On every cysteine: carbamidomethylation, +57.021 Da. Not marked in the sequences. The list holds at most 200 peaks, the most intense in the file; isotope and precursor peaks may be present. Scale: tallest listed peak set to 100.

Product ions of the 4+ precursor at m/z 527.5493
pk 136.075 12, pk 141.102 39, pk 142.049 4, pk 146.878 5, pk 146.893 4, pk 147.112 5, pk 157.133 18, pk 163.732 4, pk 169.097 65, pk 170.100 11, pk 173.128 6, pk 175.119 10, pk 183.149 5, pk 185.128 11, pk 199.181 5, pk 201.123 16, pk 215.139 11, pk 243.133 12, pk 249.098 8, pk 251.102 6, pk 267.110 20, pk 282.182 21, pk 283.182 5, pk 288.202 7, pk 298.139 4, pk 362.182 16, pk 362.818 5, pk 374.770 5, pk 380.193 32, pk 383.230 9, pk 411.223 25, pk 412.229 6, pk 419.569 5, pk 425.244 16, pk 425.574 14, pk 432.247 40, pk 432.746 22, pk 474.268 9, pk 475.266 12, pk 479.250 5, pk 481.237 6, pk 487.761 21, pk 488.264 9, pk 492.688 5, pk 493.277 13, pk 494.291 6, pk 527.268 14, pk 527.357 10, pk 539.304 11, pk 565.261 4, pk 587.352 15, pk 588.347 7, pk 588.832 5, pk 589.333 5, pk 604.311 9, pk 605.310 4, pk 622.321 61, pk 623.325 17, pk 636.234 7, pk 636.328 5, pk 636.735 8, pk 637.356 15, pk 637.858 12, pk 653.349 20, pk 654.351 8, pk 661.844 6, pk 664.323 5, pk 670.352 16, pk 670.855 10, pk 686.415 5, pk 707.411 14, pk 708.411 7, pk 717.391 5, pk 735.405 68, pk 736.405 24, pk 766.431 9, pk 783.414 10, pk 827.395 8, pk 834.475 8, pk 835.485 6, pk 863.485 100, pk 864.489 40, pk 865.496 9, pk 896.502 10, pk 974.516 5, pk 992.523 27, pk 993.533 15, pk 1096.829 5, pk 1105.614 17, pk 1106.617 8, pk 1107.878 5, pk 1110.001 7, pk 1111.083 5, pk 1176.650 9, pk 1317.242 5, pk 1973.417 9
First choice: EHILELVPAIEPLNNHIR
Probability: 0.99
Mods: none
Formula: C95H155N27O27
Share of listed intensity explained: 74%
Cleavages seen: 15 of 17
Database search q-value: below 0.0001
Protein match: Fibrillin-2 (Fbn2, Q61555)
Position in protein: 2811-2828
What each peak is:
ion	m/z
y1 +R	175.119
y2 +I	288.202
y4 +NH	539.304
y5 +N	653.349
y6 +L	766.431
y7 +P	863.485
y7 2+	432.247
y8 +E	992.523
y9 +I	1105.614
y10 +A	1176.650
y10 2+	588.832
y11 2+ +P	637.356
b2 +EH	267.110
b3 +I	380.193
b4 +L	493.277
b5 +E	622.321
b6 +L	735.405
b7 +V	834.475
y5-NH3	636.328
y8-H2O	974.516
y8-H2O 2+	487.761
b2-H2O	249.098
b3-H2O	362.182
b4-H2O	475.266
b5-H2O	604.311
b6-H2O	717.391
a6	707.411
PA-CO internal	141.102
AI-CO internal	157.133
PA internal	169.097
AI internal	185.128
LE-CO internal	215.139
LE internal	243.133
PAI internal	282.182
PAIE internal	411.223
PA internal M+1	170.100
PAIE internal M+1	412.229
y7 2+ M+1	432.746
y8-H2O 2+ M+1	488.264
y10 2+ M+1	589.333
b5-H2O M+1	605.310
b5 M+1	623.325
y11 2+ M+1	637.858
y5 M+1	654.351
a6 M+1	708.411
b6 M+1	736.405
b7 M+1	835.485
y7 M+1	864.489
y7 M+2	865.496
y8 M+1	993.533
y9 M+1	1106.617

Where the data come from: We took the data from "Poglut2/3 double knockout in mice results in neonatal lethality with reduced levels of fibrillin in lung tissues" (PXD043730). Species of origin: Mus musculus. Conditioned serum-free medium (acetone precipitated) or decellularized ECM (urea scraped); reduced with TCEP, alkylated with iodoacetamide, trypsin digested, C18 ZipTip desalted; nanoLC C18 90 min gradient, Q Exactive Plus, positive mode, top-10 HCD DDA. Peptides were produced with trypsin as the protease. Fragmentation mode: HCD.